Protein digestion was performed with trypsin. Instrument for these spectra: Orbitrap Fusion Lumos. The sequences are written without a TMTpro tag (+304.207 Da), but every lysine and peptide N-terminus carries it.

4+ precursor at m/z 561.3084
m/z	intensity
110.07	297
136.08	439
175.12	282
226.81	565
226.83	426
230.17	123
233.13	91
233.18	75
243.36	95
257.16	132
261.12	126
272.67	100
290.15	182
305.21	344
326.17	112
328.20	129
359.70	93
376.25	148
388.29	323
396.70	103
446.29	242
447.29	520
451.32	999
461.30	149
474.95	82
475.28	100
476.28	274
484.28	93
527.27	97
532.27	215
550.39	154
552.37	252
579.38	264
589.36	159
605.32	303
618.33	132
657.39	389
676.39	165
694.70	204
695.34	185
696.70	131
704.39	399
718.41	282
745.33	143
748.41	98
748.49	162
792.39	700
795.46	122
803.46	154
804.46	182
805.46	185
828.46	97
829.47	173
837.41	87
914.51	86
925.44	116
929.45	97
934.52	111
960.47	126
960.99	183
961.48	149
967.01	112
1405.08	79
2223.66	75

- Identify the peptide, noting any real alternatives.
  #1 GNLEYKHPYLEDR (very high)

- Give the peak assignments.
  imm H (110.07) | imm Y (136.08) | y1+ (175.12) | y2+ (290.15) | whole tag (305.21) | y6++ (396.70) | b2+ (476.28) | b7+++ (484.28) | y4+ (532.27) | b3+ (589.36) | b6++ (657.39) | y5+ (695.34) | b4+ (718.41) | y6+ (792.39) | y7+ (929.45)

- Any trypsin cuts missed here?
  Missed cleavage count: 1; located after K6.

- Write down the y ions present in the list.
  y1, y2, y4, y5, y6 and y7.